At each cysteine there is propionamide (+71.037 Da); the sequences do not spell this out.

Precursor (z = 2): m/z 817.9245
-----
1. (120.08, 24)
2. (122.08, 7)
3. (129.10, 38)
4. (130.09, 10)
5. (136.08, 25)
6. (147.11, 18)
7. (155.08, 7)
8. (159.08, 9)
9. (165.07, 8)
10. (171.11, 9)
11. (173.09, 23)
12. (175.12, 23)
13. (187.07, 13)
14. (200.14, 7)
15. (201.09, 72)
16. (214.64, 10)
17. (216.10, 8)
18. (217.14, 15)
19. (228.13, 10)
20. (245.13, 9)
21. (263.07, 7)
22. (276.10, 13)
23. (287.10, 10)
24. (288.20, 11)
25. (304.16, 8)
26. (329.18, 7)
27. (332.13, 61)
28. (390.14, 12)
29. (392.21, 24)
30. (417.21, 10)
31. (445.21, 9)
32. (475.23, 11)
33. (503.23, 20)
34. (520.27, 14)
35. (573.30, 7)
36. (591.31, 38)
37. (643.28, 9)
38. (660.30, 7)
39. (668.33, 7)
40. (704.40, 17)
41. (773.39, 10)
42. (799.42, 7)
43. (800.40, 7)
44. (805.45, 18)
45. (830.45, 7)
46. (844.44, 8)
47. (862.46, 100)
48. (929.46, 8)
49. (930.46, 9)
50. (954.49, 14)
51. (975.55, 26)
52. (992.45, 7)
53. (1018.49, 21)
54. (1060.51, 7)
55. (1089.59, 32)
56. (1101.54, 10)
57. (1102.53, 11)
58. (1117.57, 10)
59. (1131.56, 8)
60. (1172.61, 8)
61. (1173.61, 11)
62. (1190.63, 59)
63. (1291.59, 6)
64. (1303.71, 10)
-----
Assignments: {"y1 +K": 147.11, "y4 +SGT": 392.21, "y5 +Q": 520.27, "y6 +A": 591.31, "y7 +I": 704.40, "y8 +T": 805.45, "y9 +G": 862.46, "y10 +L": 975.55, "y11 +N": 1089.59, "y12 +T": 1190.63, "y13 +I": 1303.71, "b2 +AE": 201.09, "b3 +M": 332.13, "b4 +I": 445.21, "b6 +TN": 660.30, "b7 +L": 773.39, "y1-H2O": 129.10, "y1-NH3": 130.09, "y6-H2O": 573.30, "y9-H2O": 844.44, "y12-NH3": 1173.61, "b6-NH3": 643.28, "a2": 173.09, "a4": 417.21, "int(GT)": 159.08, "int(LG)": 171.11, "int(NL-CO)": 200.14, "int(TN)": 216.10, "int(MI-CO)": 217.14, "int(NL)": 228.13, "int(MI)": 245.13, "int(ITN)": 329.18}
Candidate peptides:
1. AEMITNLGTIAQSGTK (almost certain)
Chemical formula: C68H119N19O25S | Calculated monoisotopic mass: 1633.8345 Da | Precursor mass error: -0.0 ppm | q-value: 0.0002 | Measured neutral mass: 1633.834 Da | Residues the ladder does not order: A1-E2, S13-T15

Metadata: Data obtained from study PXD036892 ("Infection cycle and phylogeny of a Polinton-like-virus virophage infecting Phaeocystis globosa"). Sample conditions: method: Q Exactive HF. Protease for the digest: trypsin. Fragmented by HCD.